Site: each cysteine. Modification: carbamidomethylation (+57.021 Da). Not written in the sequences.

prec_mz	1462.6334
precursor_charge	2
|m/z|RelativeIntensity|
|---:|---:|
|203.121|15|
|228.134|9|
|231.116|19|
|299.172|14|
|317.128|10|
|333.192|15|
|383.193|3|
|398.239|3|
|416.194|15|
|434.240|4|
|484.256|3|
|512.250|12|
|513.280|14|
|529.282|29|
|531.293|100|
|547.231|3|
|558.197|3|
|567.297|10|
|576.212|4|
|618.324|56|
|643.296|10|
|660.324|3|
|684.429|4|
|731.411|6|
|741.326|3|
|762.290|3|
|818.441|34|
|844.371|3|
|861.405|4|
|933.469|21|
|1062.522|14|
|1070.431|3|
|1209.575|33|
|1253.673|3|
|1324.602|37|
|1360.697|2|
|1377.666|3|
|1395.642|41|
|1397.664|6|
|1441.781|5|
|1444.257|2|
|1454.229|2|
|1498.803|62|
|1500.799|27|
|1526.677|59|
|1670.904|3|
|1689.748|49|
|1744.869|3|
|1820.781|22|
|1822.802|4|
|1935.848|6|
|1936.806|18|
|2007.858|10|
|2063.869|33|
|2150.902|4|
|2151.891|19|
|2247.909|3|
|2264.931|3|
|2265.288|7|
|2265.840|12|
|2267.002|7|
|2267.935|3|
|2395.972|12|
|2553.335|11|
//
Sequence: MVINAMNSGADMYMADFEDSLSPTWK
Match confidence: 0.99
Mods: none
Calculated mass: 2923.2537 Da
Error: -0.5 ppm
Source protein: Malate synthase (NEMVEDRAFT_v1g160432, A7RM90)
Protein positions: 97-122
Precursor neutral mass: 2923.252 Da
Residues whose order the peaks leave open: M1-V2, I3-A5, G9-D11, W25-K26
Interpreted peaks: 531.293 is y4; 1526.677 is y13; 618.324 is y5; 1689.748 is y14; 1395.642 is y12; 1324.602 is y11; 818.441 is y7; 2063.869 is y18; 1209.575 is y10; 529.282 is b5; 1820.781 is y15; 933.469 is y8; 231.116 is b2; 333.192 is y2; 203.121 is a2; 1062.522 is y9; 299.172 is internal INA; 513.280 is y4-H2O; 512.250 is b5-NH3; 2395.972 is y21; 317.128 is internal NAM; 643.296 is b6-NH3; 228.134 is internal IN; 731.411 is y6; 861.405 is b8; 434.240 is y3; 2150.902 is y19; 660.324 is b6; 398.239 is internal VINA; 844.371 is b8-NH3; 2264.931 is y20; 2247.909 is y20-NH3

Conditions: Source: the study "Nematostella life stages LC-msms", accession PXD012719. The biological source of the sample is Nematostella vectensis. Enzyme: trypsin. Instrument of acquisition: Q Exactive. These are deconvoluted peaks, so an ion of higher charge, the precursor included, can appear at its 1+ m/z.